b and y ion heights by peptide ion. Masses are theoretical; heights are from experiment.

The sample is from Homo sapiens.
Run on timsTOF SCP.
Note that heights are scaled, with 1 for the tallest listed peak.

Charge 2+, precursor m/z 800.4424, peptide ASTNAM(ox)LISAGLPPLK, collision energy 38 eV
[260.197,0.27] <y2> | [357.250,0.46] <y3> | [374.167,0.36] <b4> | [445.204,1.00] <b5> | [454.302,0.89] <y4> |
[567.386,0.06] <y5> | [592.240,0.28] <b6> | [624.408,0.28] <y6> | [695.445,0.32] <y7> | [705.324,0.37] <b7> |
[782.477,0.25] <y8> | [818.408,0.47] <b8> | [895.561,0.35] <y9> | [905.440,0.04] <b9> | [976.477,0.45] <b10> |
[1008.645,0.42] <y10> | [1155.681,0.26] <y11> | [1226.718,0.20] <y12>

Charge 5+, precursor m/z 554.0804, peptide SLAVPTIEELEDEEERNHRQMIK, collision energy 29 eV
[272.160,0.97] <b3> | [371.229,1.00] <b4> | [463.753,0.94] <y7++> | [468.282,0.54] <b5> | [519.296,0.56] <y4> |
[569.329,0.84] <b6> | [735.368,0.65] <y11++> | [792.881,0.80] <y12++> | [857.402,0.78] <y13++> | [978.466,0.08] <y15++> |
[1042.987,0.69] <y16++>

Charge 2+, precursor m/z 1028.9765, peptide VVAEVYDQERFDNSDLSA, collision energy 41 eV
[399.224,0.32] <b4> | [405.198,0.63] <y4> | [492.230,0.40] <y5> | [498.292,1.00] <b5> | [606.273,0.70] <y6> |
[661.356,0.48] <b6> | [721.300,0.33] <y7> | [776.383,0.38] <b7> | [904.441,0.33] <b8> | [1024.469,0.30] <y9> |
[1033.484,0.43] <b9> | [1451.680,0.28] <b12>

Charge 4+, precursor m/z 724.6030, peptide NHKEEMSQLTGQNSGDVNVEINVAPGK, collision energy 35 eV
[252.109,0.17] <b2> | [301.187,0.98] <y3> | [372.224,0.63] <y4> | [380.204,0.30] <b3> | [385.169,0.46] <b6++> |
[463.769,0.37] <y9++> | [471.293,0.58] <y5> | [492.714,0.38] <b8++> | [509.247,0.29] <b4> | [520.790,0.29] <y10++> |
[549.256,0.52] <b9++> | [570.325,0.37] <y11++> | [585.336,0.75] <y6> | [599.780,0.30] <b10++> | [628.290,0.24] <b11++> |
[638.289,0.17] <b5> | [692.320,0.30] <b12++> | [698.420,0.68] <y7> | [749.341,0.37] <b13++> | [769.330,0.29] <b6> |
[792.857,0.24] <b14++> | [821.368,0.59] <b15++> | [827.462,0.45] <y8> | [856.362,0.17] <b7> | [878.881,1.00] <b16++> |
[926.531,0.19] <y9> | [928.416,0.33] <b17++> | [984.420,0.09] <b8> | [985.437,0.53] <b18++> | [1034.971,0.46] <b19++> |
[1040.573,0.24] <y10> | [1097.504,0.23] <b9> | [1099.493,0.26] <b20++> | [1156.035,0.14] <b21++> | [1213.056,0.20] <b22++> |
[1255.574,0.19] <b11>

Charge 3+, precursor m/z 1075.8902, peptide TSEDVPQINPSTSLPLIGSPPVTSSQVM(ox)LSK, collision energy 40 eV
[433.157,0.34] <b4> | [494.264,0.74] <y4> | [532.225,0.37] <b5> | [645.342,0.88] <y12++> | [717.369,0.90] <y14++> |
[757.336,0.33] <b7> | [870.420,0.61] <b8> | [878.979,0.44] <y17++> | [895.455,0.38] <y8> | [935.521,1.00] <y18++> |
[984.463,0.41] <b9> | [1121.604,0.46] <y22++> | [1289.677,0.20] <y12> | [1433.730,0.20] <y14>

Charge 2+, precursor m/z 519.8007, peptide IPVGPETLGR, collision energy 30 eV
[211.144,0.04] <b2> | [310.213,0.09] <b3> | [345.224,0.07] <y3> | [367.234,0.13] <b4> | [446.272,0.11] <y4> |
[464.287,0.01] <b5> | [575.315,0.07] <y5> | [593.329,0.02] <b6> | [672.367,0.32] <y6> | [694.377,0.05] <b7> |
[729.389,1.00] <y7> | [807.461,0.04] <b8> | [828.457,0.36] <y8> | [864.483,0.04] <b9> | [925.510,0.11] <y9>